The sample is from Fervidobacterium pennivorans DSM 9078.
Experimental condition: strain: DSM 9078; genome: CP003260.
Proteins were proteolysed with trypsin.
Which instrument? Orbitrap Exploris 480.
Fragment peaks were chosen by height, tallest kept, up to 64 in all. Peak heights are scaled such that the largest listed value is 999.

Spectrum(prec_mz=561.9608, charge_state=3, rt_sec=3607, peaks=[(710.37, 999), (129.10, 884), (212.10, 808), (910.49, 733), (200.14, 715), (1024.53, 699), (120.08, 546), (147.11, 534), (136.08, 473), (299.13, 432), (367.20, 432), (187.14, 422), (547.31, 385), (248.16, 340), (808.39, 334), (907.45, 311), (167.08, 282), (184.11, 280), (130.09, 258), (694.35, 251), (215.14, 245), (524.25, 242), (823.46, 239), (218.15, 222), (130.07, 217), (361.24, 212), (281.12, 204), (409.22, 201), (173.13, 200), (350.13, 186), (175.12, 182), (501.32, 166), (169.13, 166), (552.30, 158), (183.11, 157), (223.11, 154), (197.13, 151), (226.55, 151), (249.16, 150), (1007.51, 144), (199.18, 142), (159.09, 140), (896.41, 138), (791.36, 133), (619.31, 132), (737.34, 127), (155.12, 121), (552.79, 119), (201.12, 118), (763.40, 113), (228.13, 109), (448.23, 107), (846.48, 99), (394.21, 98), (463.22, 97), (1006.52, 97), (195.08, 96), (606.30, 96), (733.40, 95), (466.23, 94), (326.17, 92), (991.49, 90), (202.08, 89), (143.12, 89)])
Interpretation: SYKSPISINGLDYAR [probable]
PTMs: none
Explained intensity: 15%
From protein: pullulanase (Ferpe_1793, H9UEA3)
Location: 720-734
Taxon: Fervidobacterium pennivorans
Observed mass: 1682.861 Da
Specificity: one end was not made by the enzyme
Labelled peaks: 136.08 (imm(Y)) | 175.12 (y1) | 223.11 (a2) | 409.22 (y3) | 466.23 (b4) | 524.25 (y4) | 552.30 (y10-18(2+)) | 552.79 (y10-17(2+)) | 694.35 (y6) | 763.40 (b7) | 791.36 (y7-17) | 808.39 (y7) | 991.49 (y9-17)